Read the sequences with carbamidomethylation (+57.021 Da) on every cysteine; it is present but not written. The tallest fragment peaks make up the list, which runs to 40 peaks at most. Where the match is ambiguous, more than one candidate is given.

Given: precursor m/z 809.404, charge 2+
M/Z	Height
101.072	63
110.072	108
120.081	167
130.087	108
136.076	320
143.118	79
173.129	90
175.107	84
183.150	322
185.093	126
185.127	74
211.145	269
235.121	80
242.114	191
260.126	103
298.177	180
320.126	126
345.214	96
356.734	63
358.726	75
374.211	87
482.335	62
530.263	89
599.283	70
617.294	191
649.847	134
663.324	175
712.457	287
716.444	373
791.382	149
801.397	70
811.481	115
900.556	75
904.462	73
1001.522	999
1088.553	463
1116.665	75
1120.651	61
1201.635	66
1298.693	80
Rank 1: FGDPLSPLQSMAAQR - 90%
Modifications: none
Molecular formula: C70H112N20O22S
Bond coverage: 8 of 14
Source protein: Poly(U)-binding-splicing factor PUF60 (PUF60, Q9UHX1)
Location: 107-121
Taxon: Homo sapiens
Annotation: 374.211 -> y3 +AQR | 663.324 -> y6 +SMA | 791.382 -> y7 +Q | 904.462 -> y8 +L | 1001.522 -> y9 +P | 1088.553 -> y10 +S | 1201.635 -> y11 +L | 1298.693 -> y12 +P | 649.847 -> y12++ | 320.126 -> b3 +FGD | 530.263 -> b5 +PL | 617.294 -> b6 +S | 599.283 -> b6-H2O | 183.150 -> internal PL-CO | 185.093 -> internal SP | 211.145 -> internal PL | 298.177 -> internal PLS | 101.072 -> immonium Q | 120.081 -> immonium F

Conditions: organism=Homo sapiens. The sample: material: cultured cells; method: SILAC triplex (light, medium, heavy), Q Exactive HCD DDA; mixed cell types: embryonic stem cells, embryonic stem cell-derived MSC, bone marrow-derived MSC; extract: chromatin-bound protein fraction; fraction: 4. The experiment used HCD for fragmentation.